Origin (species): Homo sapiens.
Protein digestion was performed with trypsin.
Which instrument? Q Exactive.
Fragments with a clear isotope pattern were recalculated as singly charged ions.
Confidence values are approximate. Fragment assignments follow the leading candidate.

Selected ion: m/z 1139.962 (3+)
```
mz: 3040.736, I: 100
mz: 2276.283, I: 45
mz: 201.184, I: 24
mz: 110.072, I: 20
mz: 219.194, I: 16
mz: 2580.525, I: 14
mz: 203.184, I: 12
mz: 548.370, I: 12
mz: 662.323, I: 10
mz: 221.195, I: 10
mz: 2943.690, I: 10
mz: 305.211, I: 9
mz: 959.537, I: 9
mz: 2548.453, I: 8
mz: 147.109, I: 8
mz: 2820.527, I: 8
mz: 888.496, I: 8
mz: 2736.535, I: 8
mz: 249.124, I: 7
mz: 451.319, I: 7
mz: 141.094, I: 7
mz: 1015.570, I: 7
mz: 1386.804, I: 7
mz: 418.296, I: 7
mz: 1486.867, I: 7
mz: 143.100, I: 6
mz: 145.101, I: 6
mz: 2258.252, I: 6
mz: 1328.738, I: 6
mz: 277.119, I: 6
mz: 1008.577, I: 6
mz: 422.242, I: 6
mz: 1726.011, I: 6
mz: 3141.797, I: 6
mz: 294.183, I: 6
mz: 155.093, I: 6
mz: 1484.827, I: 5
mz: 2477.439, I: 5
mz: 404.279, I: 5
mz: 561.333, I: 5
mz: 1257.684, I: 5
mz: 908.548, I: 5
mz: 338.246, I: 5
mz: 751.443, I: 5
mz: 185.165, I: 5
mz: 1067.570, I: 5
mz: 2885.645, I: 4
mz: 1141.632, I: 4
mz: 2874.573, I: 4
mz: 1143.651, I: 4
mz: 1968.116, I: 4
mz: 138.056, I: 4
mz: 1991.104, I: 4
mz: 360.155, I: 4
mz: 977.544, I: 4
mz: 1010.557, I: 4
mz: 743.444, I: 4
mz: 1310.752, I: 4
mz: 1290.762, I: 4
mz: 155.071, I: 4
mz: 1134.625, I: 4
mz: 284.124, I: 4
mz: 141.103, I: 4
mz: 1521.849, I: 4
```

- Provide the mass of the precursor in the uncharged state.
  3416.864 Da [(m/z − 1.00728) × 3].

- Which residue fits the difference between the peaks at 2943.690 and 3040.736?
  It works out to 97.046, which fits proline (P) (residue mass 97.053).

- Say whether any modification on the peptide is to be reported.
  Yes, it bears an iTRAQ 8-plex tag on K12 and an iTRAQ 8-plex tag on K24.

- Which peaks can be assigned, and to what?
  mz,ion
110.072,Imm-H
249.124,a2
277.119,b2
294.183,int PPV
305.211,tag ion
360.155,b3-H2O
422.242,int PPVQ
751.443,y3
888.496,y4
959.537,y5
1143.651,y7
1257.684,y8
1328.738,y9
1484.827,y11
1991.104,b16
2258.252,b19-NH3
2477.439,y17
2548.453,y18
2943.690,y22
3040.736,y23
3141.797,y24

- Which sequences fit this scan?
    EFTPPVQAAYQK(+304.21)VVAGVANALAHK(+304.21)YH | 99%